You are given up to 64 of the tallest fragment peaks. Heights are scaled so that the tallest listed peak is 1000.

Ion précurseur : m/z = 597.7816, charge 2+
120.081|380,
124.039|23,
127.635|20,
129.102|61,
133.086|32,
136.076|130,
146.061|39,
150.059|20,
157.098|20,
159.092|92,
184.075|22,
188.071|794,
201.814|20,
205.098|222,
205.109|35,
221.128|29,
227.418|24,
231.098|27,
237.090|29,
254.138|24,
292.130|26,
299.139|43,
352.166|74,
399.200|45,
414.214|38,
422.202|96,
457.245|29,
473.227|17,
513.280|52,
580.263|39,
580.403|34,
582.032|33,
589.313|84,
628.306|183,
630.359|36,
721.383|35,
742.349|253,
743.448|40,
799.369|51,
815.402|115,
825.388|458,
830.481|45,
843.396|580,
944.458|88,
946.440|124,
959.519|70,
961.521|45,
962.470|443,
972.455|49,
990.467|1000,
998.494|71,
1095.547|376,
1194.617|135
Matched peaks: 205.098 -> y1; 352.166 -> y2; 414.214 -> b3; 513.280 -> b4; 628.306 -> b5; 742.349 -> b6; 843.396 -> b7; 422.202 -> b7^2+; 990.467 -> b8; 825.388 -> b7-H2O; 972.455 -> b8-H2O; 815.402 -> a7; 962.470 -> a8; 120.081 -> Imm-F; 159.092 -> Imm-W
Proposed peptide: RQEVDNTFW - 99%
Mods: none
Calculated mass: 1193.5465 Da
Precursor error: +1.8 ppm
Bonds covered: 6 of 8
Organism: Homo sapiens
Order taken from the database: R1-E3

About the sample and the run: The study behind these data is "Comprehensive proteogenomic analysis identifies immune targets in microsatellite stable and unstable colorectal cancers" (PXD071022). The biological material was derived from Homo sapiens. Sample details: material: primary tumor tissue (colon); clinical group: mucinous adenocarcinoma; extract: HLA class I peptides (W6/32 immunoprecipitation). Was there a digestion step? No, the peptides were measured without protease treatment. The experiment used Orbitrap Ascend as its mass spectrometer.